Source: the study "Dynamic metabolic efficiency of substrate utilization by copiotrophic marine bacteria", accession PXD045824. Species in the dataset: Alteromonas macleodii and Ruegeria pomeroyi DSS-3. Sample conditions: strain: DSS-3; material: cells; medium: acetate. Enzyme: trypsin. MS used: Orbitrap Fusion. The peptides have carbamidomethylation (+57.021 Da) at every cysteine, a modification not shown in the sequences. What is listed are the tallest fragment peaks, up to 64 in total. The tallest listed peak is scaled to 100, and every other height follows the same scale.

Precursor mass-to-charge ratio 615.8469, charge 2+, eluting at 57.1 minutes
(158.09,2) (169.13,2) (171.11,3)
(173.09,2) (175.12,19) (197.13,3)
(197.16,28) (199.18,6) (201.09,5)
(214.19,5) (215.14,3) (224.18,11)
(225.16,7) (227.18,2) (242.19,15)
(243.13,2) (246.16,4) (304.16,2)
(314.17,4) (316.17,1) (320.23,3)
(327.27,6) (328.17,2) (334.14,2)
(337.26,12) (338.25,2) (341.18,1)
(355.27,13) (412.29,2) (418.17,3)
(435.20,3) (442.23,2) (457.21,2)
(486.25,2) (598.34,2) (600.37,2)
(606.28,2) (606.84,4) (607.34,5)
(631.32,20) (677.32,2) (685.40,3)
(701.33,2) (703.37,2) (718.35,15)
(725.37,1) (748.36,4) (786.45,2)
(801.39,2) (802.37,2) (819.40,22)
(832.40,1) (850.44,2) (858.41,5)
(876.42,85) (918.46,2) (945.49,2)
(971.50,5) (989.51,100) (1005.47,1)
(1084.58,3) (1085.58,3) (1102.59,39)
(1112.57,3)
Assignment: KLIGTSPVMER, firm, 99%
Chemical formula: C53H95N15O16S
Precursor error: -0.8 ppm
Matched intensity: 83%
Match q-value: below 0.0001
Protein: C4-dicarboxylate transport transcriptional regulatory protein DctD (dctD-1, Q5LS76)
Measured neutral mass: 1229.679 Da
Ion assignments: y1 (175.12), y2 (304.16), y3 (435.20), y5 (631.32), y5^2 (316.17), y6 (718.35), y7 (819.40), y8 (876.42), y9 (989.51), y10 (1102.59), b2 (242.19), b3 (355.27), b4 (412.29), b6 (600.37), y1-NH3 (158.09), y3-NH3 (418.17), y6-NH3 (701.33), y7-H2O (801.39), y8-H2O (858.41), y9-H2O (971.50), y9-H2O^2 (486.25), y10-H2O (1084.58), b2-H2O (224.18), b2-NH3 (225.16), b3-H2O (337.26), a2 (214.19), a3 (327.27), parent-H2O^2 (606.84), int. PV-CO (169.13), int. IG (171.11), int. PV (197.13), int. LI-CO (199.18), int. LI (227.18), int. PVM (328.17), int. PVME (457.21), parent-H2O^2 M+1 (607.34), y10-H2O M+1 (1085.58)